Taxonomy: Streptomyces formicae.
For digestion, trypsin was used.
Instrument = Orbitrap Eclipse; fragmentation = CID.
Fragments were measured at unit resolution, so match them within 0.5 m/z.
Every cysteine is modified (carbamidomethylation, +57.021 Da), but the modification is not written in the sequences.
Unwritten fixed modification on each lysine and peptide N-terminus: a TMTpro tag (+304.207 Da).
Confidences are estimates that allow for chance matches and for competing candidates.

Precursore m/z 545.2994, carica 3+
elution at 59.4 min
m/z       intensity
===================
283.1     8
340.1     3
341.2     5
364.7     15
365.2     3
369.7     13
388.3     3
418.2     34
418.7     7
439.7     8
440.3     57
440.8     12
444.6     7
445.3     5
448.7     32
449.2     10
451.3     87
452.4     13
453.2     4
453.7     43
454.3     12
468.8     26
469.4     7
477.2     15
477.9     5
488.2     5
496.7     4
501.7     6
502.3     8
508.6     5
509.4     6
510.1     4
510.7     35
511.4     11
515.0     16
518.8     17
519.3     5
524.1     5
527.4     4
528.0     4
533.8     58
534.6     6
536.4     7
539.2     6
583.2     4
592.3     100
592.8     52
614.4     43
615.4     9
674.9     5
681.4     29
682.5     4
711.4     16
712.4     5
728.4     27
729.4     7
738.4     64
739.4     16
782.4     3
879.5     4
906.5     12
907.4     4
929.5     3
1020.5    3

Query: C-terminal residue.
The residue is lysine (K).

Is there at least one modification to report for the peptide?
Modifications to report: none.

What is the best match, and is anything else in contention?
DNFGPANYK
How sure: confident
Lower-ranked matches: -

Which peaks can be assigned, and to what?
364.7: y3^2; 369.7: b4^2; 418.2: b5^2; 448.7: y5^2; 451.3: y1; 452.4: y1 M+1; 453.7: b6^2; 477.2: y6^2; 510.7: b7^2; 592.3: b8^2; 614.4: y2; 615.4: y2 M+1; 681.4: b3; 682.5: b3 M+1; 711.4: y3-NH3; 712.4: y3-NH3 M+1; 728.4: y3; 729.4: y3 M+1; 738.4: b4; 739.4: b4 M+1; 782.4: y4-NH3; 879.5: y5-NH3; 906.5: b6; 907.4: b6 M+1; 1020.5: b7

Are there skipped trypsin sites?
No, none.

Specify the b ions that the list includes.
b3, b4, b5, b6, b7 and b8.